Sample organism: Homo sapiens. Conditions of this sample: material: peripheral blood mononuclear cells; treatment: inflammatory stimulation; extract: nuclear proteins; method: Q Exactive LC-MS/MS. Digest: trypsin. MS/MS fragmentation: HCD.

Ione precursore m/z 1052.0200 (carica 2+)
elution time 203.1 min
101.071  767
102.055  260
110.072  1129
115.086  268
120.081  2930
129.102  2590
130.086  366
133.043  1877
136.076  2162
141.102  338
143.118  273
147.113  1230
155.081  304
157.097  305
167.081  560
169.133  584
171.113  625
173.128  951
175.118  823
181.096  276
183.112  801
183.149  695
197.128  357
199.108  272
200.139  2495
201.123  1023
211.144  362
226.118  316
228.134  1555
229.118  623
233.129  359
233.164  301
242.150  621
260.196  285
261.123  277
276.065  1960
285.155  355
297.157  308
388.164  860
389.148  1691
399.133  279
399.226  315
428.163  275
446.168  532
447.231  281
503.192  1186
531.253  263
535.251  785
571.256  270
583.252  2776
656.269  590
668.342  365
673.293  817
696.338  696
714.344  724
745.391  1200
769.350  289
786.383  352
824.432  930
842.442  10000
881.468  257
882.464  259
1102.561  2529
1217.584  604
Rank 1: NLC[+57.0215]DLGIVDPYPPLC[+57.0215]DIK with an M+1 precursor - fairly confident, 90%
Modifications: carbamidomethylation on C3 and carbamidomethylation on C15
Chemical formula: C93H148N22O29S2
Theoretical neutral mass: 2101.0224 Da
Cleavages seen: 12 of 17
Taxon: Homo sapiens
What each peak is: y1 (147.113), y2 (260.196), y4 (535.251), y6 (745.391), y7 (842.442), y9 (1102.561), y10 (1217.584), b2 (228.134), b3 (388.164), b4 (503.192), b6 (673.293), b7 (786.383), y1-H2O (129.102), y1-NH3 (130.086), y7-H2O (824.432), b6-NH3 (656.269), b7-NH3 (769.350), a2 (200.139), int LG-CO (143.118), int LG (171.113), int PL-CO (183.149), int DL-CO (201.123), int PL (211.144), int DL (229.118), int PY-CO (233.129), int PY (261.123), int C[+57.0215]D (276.065), int LC[+57.0215]D (389.148), int DLGI (399.226), int C[+57.0215]DLG (446.168), int PPLC[+57.0215]D (583.252), int PPLC[+57.0215]DI (696.338), imm C(cam) (133.043), imm Y (136.076)